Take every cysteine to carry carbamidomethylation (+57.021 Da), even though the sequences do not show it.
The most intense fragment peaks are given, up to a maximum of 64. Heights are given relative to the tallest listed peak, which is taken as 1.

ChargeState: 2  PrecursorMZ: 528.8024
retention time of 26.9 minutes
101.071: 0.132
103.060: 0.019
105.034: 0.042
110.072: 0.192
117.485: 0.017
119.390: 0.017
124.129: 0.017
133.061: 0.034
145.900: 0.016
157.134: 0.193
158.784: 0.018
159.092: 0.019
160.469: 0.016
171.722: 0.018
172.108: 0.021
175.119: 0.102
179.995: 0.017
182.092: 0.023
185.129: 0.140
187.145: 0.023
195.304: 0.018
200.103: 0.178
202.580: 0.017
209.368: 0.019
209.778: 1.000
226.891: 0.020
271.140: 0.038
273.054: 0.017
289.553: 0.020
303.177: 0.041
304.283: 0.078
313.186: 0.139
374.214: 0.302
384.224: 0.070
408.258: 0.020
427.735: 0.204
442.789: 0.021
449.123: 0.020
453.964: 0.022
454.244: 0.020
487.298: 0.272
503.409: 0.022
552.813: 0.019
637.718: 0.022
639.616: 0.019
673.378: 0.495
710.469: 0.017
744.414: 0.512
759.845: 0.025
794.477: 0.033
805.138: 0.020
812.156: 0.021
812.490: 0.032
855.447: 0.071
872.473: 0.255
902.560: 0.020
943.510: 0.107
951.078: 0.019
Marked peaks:
y_1 +R 175.119
y_2 +Q 303.177
y_3 +A 374.214
y_4 +I 487.298
y_5 +W 673.378
y_6 +A 744.414
y_7 +Q 872.473
y_8 +A 943.510
b_2 +LA 185.129
b_3 +Q 313.186
b_4 +A 384.224
y_7-NH3 855.447
a_2 157.134
int. AQ-CO 172.108
int. AQ 200.103
int. AQA 271.140
imm Q 101.071
imm W 159.092
Hits: {"LAQAWIAQR": "99%"}
PTMs: none; Theoretical neutral mass: 1055.5876 Da; Error: +2.5 ppm; Intensity explained: 58%; From protein: Arginine/serine-rich protein PNISR (PNISR, Q8TF01); Protein positions: 37-45; Species: Homo sapiens

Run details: The sample was obtained from Homo sapiens. Sample conditions: strain: U2OS; material: cells; extract: SUMO-modified peptides enriched; method: Q Exactive HF, fractionated; fraction: fraction 6. Note that fragmentation was by HCD.